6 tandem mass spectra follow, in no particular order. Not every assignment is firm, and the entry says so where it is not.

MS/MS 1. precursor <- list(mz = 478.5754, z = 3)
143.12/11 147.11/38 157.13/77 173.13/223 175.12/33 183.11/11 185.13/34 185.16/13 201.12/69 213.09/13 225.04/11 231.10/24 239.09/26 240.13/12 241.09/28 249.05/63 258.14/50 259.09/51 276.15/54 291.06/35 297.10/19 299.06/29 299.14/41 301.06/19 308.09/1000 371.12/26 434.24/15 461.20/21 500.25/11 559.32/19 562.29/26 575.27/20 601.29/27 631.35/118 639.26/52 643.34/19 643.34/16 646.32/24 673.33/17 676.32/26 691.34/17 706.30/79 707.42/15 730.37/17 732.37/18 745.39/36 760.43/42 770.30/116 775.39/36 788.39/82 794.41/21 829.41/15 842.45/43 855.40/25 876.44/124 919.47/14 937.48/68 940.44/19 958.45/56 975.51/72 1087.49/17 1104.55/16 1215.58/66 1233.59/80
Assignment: TVEEVTVERN(+0.98)EK
Confidence: 0.98
Ion assignments: 147.11 = y1, 173.13 = a2, 183.11 = b2-H2O, 201.12 = b2, 258.14 = y2-H2O, 276.15 = y2, 500.25 = int. VERN(+0.98), 676.32 = y5, 775.39 = y6, 876.44 = y7, 975.51 = y8, 1104.55 = y9, 1215.58 = y10-H2O, 1233.59 = y10

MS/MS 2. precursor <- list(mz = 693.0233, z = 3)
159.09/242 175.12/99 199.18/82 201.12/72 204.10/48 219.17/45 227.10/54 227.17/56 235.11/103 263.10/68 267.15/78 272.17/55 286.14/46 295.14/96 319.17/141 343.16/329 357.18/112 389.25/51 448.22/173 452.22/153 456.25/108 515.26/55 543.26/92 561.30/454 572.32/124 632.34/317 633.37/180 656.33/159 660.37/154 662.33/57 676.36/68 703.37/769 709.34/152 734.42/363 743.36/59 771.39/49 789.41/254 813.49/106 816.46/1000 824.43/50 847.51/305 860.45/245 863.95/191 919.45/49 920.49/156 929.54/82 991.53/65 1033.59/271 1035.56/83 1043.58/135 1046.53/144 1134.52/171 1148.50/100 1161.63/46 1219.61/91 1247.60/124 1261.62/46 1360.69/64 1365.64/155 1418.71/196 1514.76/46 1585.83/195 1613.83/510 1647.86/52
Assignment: GEK(+27.99)IAESYQNILAAIEGSR
Confidence: 0.80
Next best: (+27.99)-GEKIAESYQNILAAIEGSR, 0.10
Too few site-determining ions to place the modification firmly.
Ion assignments, assuming the first: 175.12 = y1, 319.17 = y3, 343.16 = b3, 448.22 = y4, 456.25 = b4, 561.30 = y5, 632.34 = y6, 656.33 = b6, 703.37 = y7, 743.36 = b7, 816.46 = y8, 929.54 = y9, 1043.58 = y10

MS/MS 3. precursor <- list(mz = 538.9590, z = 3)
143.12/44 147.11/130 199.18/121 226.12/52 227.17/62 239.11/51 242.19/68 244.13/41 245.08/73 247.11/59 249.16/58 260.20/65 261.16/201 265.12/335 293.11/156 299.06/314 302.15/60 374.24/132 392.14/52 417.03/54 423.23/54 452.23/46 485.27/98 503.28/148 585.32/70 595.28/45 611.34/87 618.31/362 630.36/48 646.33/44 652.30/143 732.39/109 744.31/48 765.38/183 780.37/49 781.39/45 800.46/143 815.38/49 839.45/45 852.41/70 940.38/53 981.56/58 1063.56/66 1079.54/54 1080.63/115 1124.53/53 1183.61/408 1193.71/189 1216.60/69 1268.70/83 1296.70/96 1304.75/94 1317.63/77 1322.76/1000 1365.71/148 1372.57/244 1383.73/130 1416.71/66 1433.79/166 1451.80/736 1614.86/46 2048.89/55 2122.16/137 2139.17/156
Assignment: YEEIVK(+14.02)EVSTYIK
Confidence: 0.90
Ion assignments: 147.11 = y1, 242.19 = y2-H2O, 260.20 = y2, 265.12 = a2, 293.11 = b2, 611.34 = y5, 839.45 = y7, 981.56 = y8, 1080.63 = y9, 1193.71 = y10, 1304.75 = y11-H2O, 1322.76 = y11, 1433.79 = y12-H2O, 1451.80 = y12, 1614.86 = prec

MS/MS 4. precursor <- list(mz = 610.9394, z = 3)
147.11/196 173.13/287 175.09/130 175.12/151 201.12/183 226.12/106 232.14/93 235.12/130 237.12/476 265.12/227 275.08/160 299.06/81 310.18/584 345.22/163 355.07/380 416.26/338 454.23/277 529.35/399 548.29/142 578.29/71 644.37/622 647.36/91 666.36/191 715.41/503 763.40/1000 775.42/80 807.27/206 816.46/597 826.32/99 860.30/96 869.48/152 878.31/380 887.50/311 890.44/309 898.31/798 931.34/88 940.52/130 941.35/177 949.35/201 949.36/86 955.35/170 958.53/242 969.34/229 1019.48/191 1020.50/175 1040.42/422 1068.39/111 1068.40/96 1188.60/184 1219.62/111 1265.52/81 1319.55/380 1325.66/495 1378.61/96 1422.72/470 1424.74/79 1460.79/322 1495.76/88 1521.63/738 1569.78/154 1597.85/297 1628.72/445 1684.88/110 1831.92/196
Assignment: MAPYQGPDAVPGALDYK + a calcium ion in place of two protons (+37.947 Da) (site open)
Confidence: 0.40
Ion assignments: 147.11 = y1, 175.09 = a2, 226.12 = int. PGA, 310.18 = y2, 454.23 = int. PGALD, 763.40 = y7, 898.31 = b8, 941.35 = a9, 969.34 = b9, 1040.42 = a10, 1068.40 = b10, 1521.63 = b15, 1628.72 = y15

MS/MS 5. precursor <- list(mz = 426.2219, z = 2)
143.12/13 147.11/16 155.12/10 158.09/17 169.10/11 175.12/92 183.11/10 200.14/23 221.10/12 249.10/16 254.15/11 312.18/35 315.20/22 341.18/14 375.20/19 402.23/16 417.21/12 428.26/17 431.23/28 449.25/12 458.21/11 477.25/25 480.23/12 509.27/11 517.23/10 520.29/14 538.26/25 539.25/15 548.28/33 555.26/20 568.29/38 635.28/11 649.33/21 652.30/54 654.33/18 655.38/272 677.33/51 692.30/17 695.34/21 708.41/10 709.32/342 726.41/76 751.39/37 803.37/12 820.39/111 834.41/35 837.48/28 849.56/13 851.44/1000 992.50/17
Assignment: K(+14.02)GNYAER
Confidence: 0.90
Ion assignments: 158.09 = y1-NH3, 175.12 = y1, 183.11 = b2-NH3, 200.14 = b2, 375.20 = y3, 417.21 = prec-H2O^2, 477.25 = b4, 520.29 = a5, 538.26 = y4, 548.28 = b5, 635.28 = y5-NH3, 649.33 = a6, 652.30 = y5, 677.33 = b6, 692.30 = y6-NH3, 709.32 = y6, 851.44 = prec

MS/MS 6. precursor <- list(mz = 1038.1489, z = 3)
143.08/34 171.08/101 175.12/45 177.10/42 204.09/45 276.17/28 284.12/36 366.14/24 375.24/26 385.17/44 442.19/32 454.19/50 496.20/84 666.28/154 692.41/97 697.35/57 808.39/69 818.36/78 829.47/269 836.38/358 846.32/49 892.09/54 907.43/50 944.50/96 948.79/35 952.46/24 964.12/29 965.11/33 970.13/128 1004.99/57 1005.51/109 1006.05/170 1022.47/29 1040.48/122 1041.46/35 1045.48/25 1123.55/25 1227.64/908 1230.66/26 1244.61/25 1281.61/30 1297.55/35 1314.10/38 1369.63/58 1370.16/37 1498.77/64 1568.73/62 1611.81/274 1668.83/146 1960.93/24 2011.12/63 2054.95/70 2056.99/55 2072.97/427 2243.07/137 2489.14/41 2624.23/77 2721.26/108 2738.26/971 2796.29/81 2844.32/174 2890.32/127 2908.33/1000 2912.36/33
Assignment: GFP(+15.99)GP(+15.99)P(+15.99)GPDGLP(+15.99)GSM(+15.99)GP(+15.99)P(+15.99)GTPSVDHGFLVTR
Confidence: 0.20
Next best: GFP(+15.99)GPP(+15.99)GP(+15.99)DGLP(+15.99)GSM(+15.99)GP(+15.99)P(+15.99)GTPSVDHGFLVTR, 0.20
Too few site-determining ions to place the modification firmly.
Ion assignments, assuming the first: 143.08 = int. P(+15.99)G-CO, 171.08 = int. P(+15.99)G, 175.12 = y1, 177.10 = a2, 276.17 = y2, 284.12 = int. P(+15.99)GP(+15.99), 375.24 = y3, 385.17 = int. P(+15.99)P(+15.99)GT, 454.19 = int. P(+15.99)GP(+15.99)P(+15.99)G, 496.20 = int. P(+15.99)P(+15.99)GPD, 692.41 = y6, 829.47 = y7, 944.50 = y8, 1040.48 = b11, 1227.64 = y11, 1297.55 = b14, 1498.77 = y14, 1611.81 = y15, 1668.83 = y16, 2054.95 = y20-H2O, 2072.97 = y20, 2243.07 = y22, 2721.26 = y27-NH3, 2738.26 = y27, 2844.32 = y29-CH4SO, 2890.32 = y29-H2O, 2908.33 = y29

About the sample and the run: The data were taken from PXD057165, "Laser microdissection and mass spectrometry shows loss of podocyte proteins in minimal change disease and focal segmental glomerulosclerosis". Sample organism: Homo sapiens. Recorded for this sample: material: kidney glomeruli (laser-microdissected, FFPE biopsy); clinical group: membranous nephropathy. Cleavage enzyme: trypsin. Instrument of acquisition: Q Exactive.